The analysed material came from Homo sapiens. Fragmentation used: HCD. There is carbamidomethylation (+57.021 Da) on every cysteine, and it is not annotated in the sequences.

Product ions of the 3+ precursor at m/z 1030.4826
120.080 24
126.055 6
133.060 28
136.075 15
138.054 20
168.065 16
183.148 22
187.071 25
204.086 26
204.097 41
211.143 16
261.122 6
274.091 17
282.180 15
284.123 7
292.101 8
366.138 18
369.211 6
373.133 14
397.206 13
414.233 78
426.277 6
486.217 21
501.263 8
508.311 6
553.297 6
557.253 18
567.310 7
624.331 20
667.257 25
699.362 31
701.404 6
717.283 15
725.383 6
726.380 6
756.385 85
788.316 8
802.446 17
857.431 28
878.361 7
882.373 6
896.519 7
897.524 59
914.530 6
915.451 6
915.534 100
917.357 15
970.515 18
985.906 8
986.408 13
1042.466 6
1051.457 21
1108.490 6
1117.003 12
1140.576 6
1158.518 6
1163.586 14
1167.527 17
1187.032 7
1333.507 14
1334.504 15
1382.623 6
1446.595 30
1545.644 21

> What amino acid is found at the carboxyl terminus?
Asparagine, written N.

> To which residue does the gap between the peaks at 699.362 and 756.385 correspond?
Gap 57.023: glycine (G), residue mass 57.021.

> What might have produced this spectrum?
N[+0.9840]GEAIACAEGCQAIVDTGTSLLTGPTSPIAN 0.99

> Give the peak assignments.
133.06 (y1); 183.15 (internal PI-CO); 187.07 (y2-NH3); 204.10 (y2); 211.14 (internal PI); 282.18 (internal PIA); 369.21 (internal LTGP); 373.13 (b4); 397.21 (y4-NH3); 414.23 (y4); 486.22 (b5); 501.26 (y5); 557.25 (b6); 567.31 (internal PTSPIA); 699.36 (y7); 717.28 (b7); 756.39 (y8); 788.32 (b8); 857.43 (y9); 917.36 (b9); 970.52 (y10); 1333.51 (b13); 1334.50 (b13 13C); 1446.60 (b14)

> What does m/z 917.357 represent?
The ion b9 gives the peak at m/z 917.357; it corresponds to the first 9 residues (NGEAIACAE), charge 1+.

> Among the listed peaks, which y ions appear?
y1, y2, y4, y5, y7, y8, y9 and y10.